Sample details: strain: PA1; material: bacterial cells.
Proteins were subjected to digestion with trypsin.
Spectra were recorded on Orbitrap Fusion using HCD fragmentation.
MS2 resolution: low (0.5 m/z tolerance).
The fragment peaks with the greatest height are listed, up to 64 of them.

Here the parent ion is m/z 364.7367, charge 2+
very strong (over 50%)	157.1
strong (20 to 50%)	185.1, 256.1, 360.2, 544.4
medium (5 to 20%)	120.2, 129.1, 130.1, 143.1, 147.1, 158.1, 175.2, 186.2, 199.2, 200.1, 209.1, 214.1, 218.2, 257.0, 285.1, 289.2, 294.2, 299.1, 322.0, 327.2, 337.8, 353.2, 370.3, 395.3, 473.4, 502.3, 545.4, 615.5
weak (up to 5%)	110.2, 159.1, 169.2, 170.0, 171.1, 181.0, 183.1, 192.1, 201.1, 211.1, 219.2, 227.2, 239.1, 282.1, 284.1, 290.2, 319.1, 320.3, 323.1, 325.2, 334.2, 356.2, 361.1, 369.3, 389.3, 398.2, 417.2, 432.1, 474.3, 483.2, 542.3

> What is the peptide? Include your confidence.
ALALAAAK [0.99]

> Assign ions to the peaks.
- 147.1: y1+
- 218.2: y2+
- 289.2: y3+
- 360.2: y4+
- 473.4: y5+
- 544.4: y6+
- 185.1: b2+
- 256.1: b3+
- 369.3: b4+
- 129.1: y1-H2O+
- 157.1: a2+
- 361.1: y4+ iso1
- 474.3: y5+ iso1
- 545.4: y6+ iso1

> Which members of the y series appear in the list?
y1, y2, y3, y4, y5 and y6.